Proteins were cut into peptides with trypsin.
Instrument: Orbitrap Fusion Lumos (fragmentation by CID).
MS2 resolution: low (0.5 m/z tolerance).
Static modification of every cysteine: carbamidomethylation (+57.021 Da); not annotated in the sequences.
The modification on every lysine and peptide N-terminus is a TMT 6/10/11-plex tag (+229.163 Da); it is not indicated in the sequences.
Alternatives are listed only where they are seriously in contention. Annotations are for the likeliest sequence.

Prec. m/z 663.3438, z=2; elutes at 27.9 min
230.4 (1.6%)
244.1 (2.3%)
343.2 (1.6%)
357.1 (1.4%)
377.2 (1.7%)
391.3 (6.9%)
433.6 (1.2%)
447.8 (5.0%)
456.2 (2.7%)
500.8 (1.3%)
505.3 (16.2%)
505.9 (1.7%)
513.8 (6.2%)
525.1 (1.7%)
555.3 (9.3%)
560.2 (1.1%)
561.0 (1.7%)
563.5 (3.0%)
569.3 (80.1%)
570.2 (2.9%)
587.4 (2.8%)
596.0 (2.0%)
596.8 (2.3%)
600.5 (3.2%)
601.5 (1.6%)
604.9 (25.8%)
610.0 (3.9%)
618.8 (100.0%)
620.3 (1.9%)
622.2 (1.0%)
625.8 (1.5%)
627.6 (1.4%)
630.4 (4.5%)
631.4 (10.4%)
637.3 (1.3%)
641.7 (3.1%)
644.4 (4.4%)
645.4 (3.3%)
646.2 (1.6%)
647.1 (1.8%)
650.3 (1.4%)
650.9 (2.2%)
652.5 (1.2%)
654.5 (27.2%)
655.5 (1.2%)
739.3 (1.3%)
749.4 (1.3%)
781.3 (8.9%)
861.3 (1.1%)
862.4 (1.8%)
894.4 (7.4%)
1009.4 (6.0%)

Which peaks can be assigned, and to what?
618.8,b(9)²⁺
569.3,b(3)-H2O or b(8)²⁺
654.5,p-H2O²⁺
505.3,b(7)²⁺
781.3,b(5)
894.4,b(6)
391.3,b(5)²⁺
1009.4,b(7)
447.8,b(6)²⁺
644.4,b(4)
587.4,b(3)

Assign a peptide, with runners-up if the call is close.
GNWGHLDQVA [99%]

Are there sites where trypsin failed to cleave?
Missed sites: 0.

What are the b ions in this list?
b3, b4, b5, b6, b7 and b9.

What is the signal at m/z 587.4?
That peak, m/z 587.4, is b(3): the first 3 residues (GNW), charge 1+.